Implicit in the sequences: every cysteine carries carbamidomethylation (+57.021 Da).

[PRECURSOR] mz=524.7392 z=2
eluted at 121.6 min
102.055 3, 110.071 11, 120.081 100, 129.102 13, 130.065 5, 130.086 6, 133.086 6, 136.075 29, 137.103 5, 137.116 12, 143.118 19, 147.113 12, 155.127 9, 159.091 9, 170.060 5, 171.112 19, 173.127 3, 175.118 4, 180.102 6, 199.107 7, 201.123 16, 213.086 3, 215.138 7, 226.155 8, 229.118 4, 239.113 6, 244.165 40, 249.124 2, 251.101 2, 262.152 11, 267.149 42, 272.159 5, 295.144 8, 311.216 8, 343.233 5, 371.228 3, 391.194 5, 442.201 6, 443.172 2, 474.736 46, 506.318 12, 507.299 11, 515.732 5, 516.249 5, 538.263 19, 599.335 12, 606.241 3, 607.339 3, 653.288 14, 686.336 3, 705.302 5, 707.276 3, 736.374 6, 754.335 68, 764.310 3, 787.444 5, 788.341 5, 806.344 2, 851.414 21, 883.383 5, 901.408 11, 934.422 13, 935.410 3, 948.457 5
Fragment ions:
175.118: y1+
262.152: y2+
391.194: y3+
538.263: y4+
653.288: y5+
754.335: y6+
901.408: y7+
295.144: b2+
442.201: y7-H2O++
267.149: a2+
515.732: parent-H2O++
102.055: Imm-E
120.081: Imm-F
Call: FFTN[+0.9840]FESR
Confidence in the match: firm
Modified residues: deamidation on N4 | Precursor error: -2.2 ppm | Intensity explained: 39% | Backbone bonds with an ion: 7 of 7 | Protein match: Pyridoxine-5'-phosphate oxidase (PNPO, Q9NVS9) | Location: 109-116 | Precursor neutral mass: 1047.464 Da | Order not fixed by the main ion series: none

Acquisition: The sample material stems from Homo sapiens. Enzyme used for proteolysis: trypsin. Fragmentation was carried out by HCD.